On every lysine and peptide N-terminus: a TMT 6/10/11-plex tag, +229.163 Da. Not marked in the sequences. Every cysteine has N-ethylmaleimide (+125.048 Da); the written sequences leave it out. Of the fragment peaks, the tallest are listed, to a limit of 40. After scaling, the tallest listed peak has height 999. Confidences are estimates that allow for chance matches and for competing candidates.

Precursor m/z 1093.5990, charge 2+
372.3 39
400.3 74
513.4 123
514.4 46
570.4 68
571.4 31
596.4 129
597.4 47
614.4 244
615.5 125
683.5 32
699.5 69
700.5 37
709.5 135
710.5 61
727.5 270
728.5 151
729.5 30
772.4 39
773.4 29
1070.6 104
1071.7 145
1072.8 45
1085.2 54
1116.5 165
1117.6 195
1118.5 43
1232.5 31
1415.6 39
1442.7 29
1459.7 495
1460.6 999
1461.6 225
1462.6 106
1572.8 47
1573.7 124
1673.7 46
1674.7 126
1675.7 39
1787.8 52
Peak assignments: 772.4 -> y6+, 1116.5 -> y9+, 1459.7 -> y12+, 1572.8 -> y13+, 1673.7 -> y14+, 400.3 -> b2+, 513.4 -> b3+, 614.4 -> b4+, 727.5 -> b5+, 1070.6 -> b8+, 1442.7 -> y12-NH3+, 596.4 -> b4-H2O+, 709.5 -> b5-H2O+, 372.3 -> a2+, 699.5 -> a5+, 514.4 -> b3+ isotope, 615.5 -> b4+ isotope, 710.5 -> b5-H2O+ isotope, 728.5 -> b5+ isotope
Matches:
1. GLLTIPMDNTEVAQWLR: 90%
Formula: C95[13C]4H161N24[15N]O28S; Theoretical neutral mass: 2185.1768 Da; Matched intensity: 49%; Protein: Golgi-specific brefeldin A-resistance guanine nucleotide exchange factor 1 (Gbf1, Q6DFZ1); Protein positions: 725-741; Organism: Mus musculus

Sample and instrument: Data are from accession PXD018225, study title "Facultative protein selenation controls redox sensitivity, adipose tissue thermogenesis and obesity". Organism of origin: Mus musculus. The digestion used trypsin. MS/MS on LTQ Orbitrap Velos, fragmentation by CID. Expect fragment mass errors of up to 0.5 m/z.